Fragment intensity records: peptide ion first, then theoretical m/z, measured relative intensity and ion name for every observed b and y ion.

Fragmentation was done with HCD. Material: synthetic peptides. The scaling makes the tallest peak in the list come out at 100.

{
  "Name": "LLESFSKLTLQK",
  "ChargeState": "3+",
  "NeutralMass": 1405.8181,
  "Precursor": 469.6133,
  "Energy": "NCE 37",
  "masses": [147.113, 227.175, 275.171, 356.218, 365.745, 388.255, 409.261, 482.795, 489.303, 526.311, 590.832, 602.387, 647.374, 730.482, 805.445, 817.514, 964.583, 1019.577, 1051.615, 1180.657],
  "heights": [99.0, 66.9, 59.7, 5.0, 4.3, 42.2, 21.2, 23.3, 82.2, 41.9, 14.6, 96.5, 18.3, 41.2, 5.1, 100.0, 28.2, 4.1, 41.7, 5.3],
  "ann": ["y1", "b2", "y2", "b3", "y6(2+)", "y3", "y7(2+)", "y8(2+)", "y4", "y9(2+)", "y10(2+)", "y5", "y11(2+)", "y6", "b7", "y7", "y8", "b9", "y9", "y10"]
}

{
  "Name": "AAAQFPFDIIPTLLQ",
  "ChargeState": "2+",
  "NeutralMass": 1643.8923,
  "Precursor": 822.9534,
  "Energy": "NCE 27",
  "masses": [143.081, 147.076, 214.119, 260.160, 342.177, 373.245, 474.292, 489.246, 571.345, 684.429, 848.394, 961.478, 1074.562, 1156.661, 1272.662, 1303.730, 1385.746, 1498.830],
  "heights": [4.3, 62.4, 4.3, 50.9, 13.4, 6.1, 1.1, 31.7, 100.0, 19.9, 7.1, 29.2, 53.7, 9.3, 8.8, 2.6, 10.2, 4.9],
  "ann": ["b2", "y1", "b3", "y2", "b4", "y3", "y4", "b5", "y5", "y6", "b8", "b9", "b10", "y10", "b12", "y11", "b13", "b14"]
}

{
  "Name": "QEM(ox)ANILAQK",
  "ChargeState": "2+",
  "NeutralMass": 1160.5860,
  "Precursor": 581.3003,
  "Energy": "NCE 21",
  "masses": [147.113, 258.108, 275.171, 346.208, 405.144, 452.750, 459.293, 476.181, 517.271, 590.224, 686.420, 703.308, 757.457, 816.392, 887.429, 904.492, 1015.488, 1033.535],
  "heights": [37.3, 28.0, 40.3, 100.0, 7.6, 36.3, 98.7, 3.4, 8.5, 2.6, 50.1, 5.6, 48.7, 6.4, 5.8, 32.7, 6.1, 4.7],
  "ann": ["y1", "b2", "y2", "y3", "b3", "y8(2+)", "y4", "b4", "y9(2+)", "b5", "y6", "b6", "y7", "b7", "b8", "y8", "b9", "y9"]
}

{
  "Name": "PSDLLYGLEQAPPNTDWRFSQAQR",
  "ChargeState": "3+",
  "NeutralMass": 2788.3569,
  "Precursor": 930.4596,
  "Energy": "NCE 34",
  "masses": [175.119, 185.092, 300.119, 303.178, 374.215, 413.203, 502.273, 526.287, 539.781, 589.305, 597.294, 647.818, 689.350, 736.374, 746.372, 753.366, 801.892, 837.411, 859.456, 901.440, 965.961, 988.499, 1022.503, 1051.014, 1078.554, 1132.546, 1189.088, 1245.630, 1303.143, 1346.659, 1602.777],
  "heights": [18.6, 9.4, 100.0, 2.3, 3.4, 62.1, 1.6, 17.9, 46.3, 5.2, 1.4, 1.8, 4.9, 7.8, 3.5, 7.9, 59.3, 21.9, 2.1, 17.4, 21.3, 1.7, 11.3, 49.5, 23.6, 44.9, 14.7, 4.1, 2.0, 4.2, 1.9],
  "ann": ["y1", "b2", "b3", "y2", "y3", "b4", "y4", "b5", "y8(2+)", "y5", "y9(2+)", "y10(2+)", "b6", "y6", "b7", "y12(2+)", "y13(2+)", "y14(2+)", "b8", "y15(2+)", "y16(2+)", "b9", "y17(2+)", "y18(2+)", "y8", "y19(2+)", "y20(2+)", "y21(2+)", "y22(2+)", "y23(2+)", "y13"]
}

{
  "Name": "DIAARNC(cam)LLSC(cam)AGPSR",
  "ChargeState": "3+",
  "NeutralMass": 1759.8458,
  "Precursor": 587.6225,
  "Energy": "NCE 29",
  "masses": [175.119, 229.118, 262.151, 300.155, 324.150, 359.204, 367.666, 401.187, 416.225, 424.208, 457.729, 487.262, 514.271, 527.294, 557.787, 641.337, 647.293, 695.838, 731.356, 734.325, 766.875, 801.367, 823.417, 847.409, 914.451, 960.493, 1027.535, 1114.567],
  "heights": [3.0, 20.5, 0.9, 5.0, 5.7, 8.2, 3.1, 14.1, 34.6, 1.4, 11.6, 33.0, 3.8, 2.7, 2.1, 1.8, 23.6, 4.3, 18.4, 75.0, 100.0, 21.1, 0.9, 29.7, 33.6, 1.8, 11.2, 3.3],
  "ann": ["y1", "b2", "y2", "b3", "y6(2+)", "y3", "y7(2+)", "b7(2+)", "y4", "y8(2+)", "b8(2+)", "y5", "b9(2+)", "b5", "b10(2+)", "b6", "y6", "y12(2+)", "y13(2+)", "y7", "y14(2+)", "b7", "y15(2+)", "y8", "b8", "y9", "b9", "b10"]
}

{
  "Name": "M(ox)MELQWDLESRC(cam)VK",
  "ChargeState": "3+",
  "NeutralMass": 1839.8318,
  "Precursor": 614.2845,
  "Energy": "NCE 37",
  "masses": [147.113, 246.181, 279.083, 325.176, 389.697, 406.212, 408.126, 446.239, 503.753, 596.793, 649.345, 660.822, 717.364, 778.388, 781.885, 891.472, 1006.499, 1192.578, 1320.636],
  "heights": [71.7, 9.9, 64.8, 24.8, 8.4, 12.6, 52.9, 51.0, 13.8, 44.6, 95.3, 23.2, 38.1, 81.4, 25.3, 81.3, 100.0, 91.0, 21.7],
  "ann": ["y1", "y2", "b2", "y5(2+)", "y6(2+)", "y3", "b3", "y7(2+)", "y8(2+)", "y9(2+)", "y5", "y10(2+)", "y11(2+)", "y6", "y12(2+)", "y7", "y8", "y9", "y10"]
}

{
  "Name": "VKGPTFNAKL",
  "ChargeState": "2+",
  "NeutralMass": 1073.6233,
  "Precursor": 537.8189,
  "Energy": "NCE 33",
  "masses": [132.102, 228.171, 260.197, 285.192, 331.234, 395.727, 445.277, 472.272, 488.285, 592.345, 630.361, 693.393, 744.404, 790.446, 815.441, 847.467, 943.536, 975.562],
  "heights": [3.3, 19.6, 11.4, 4.9, 4.3, 2.5, 8.3, 1.4, 29.1, 7.4, 1.8, 3.3, 4.8, 14.7, 9.1, 100.0, 1.2, 6.6],
  "ann": ["y1", "b2", "y2", "b3", "y3", "y7(2+)", "y4", "b9(2+)", "y9(2+)", "y5", "b6", "y6", "b7", "y7", "b8", "y8", "b9", "y9"]
}